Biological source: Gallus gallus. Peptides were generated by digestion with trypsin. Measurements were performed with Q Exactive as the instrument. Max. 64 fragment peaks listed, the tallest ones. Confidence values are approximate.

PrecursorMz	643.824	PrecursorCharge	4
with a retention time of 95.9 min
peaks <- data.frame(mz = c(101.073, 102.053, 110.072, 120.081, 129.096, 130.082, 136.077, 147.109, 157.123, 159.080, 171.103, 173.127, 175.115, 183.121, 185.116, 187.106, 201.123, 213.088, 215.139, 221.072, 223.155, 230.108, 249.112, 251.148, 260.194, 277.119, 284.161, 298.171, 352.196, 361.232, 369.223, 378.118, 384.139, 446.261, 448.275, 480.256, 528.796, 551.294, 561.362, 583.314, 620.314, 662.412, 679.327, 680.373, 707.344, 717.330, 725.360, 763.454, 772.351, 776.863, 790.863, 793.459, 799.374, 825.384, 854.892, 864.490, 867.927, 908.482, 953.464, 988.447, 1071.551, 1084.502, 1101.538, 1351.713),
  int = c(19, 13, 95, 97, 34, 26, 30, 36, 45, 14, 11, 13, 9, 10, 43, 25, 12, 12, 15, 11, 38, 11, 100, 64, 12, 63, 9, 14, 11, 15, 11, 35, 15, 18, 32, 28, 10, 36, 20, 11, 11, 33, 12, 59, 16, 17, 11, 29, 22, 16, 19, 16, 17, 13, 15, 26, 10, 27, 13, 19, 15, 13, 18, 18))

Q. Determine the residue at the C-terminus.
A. That is lysine (K).

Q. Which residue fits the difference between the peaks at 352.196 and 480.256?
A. That is a gap of 128.060, so it matches glutamine (Q) (residue mass 128.059).

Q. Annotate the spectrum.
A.
mz,ion
260.194,y2
448.275,y4
561.362,y5
662.412,y6
763.454,y7
864.490,y8
1351.713,y12
867.927,y15(2+)
251.148,b2
352.196,b3
480.256,b4
551.294,b5
725.360,b7
953.464,b9
1084.502,b10
717.330,b13(2+)
790.863,b14(2+)
854.892,b15(2+)
620.314,b6-18
707.344,b7-18
223.155,a2
173.127,int(SI-28)
201.123,int(SI)
213.088,int(PD)
215.139,int(LT)
110.072,immonium H
120.081,immonium F

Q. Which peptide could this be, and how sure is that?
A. HLTQASSIDMHPDFQTTTLSTLK, probability 0.99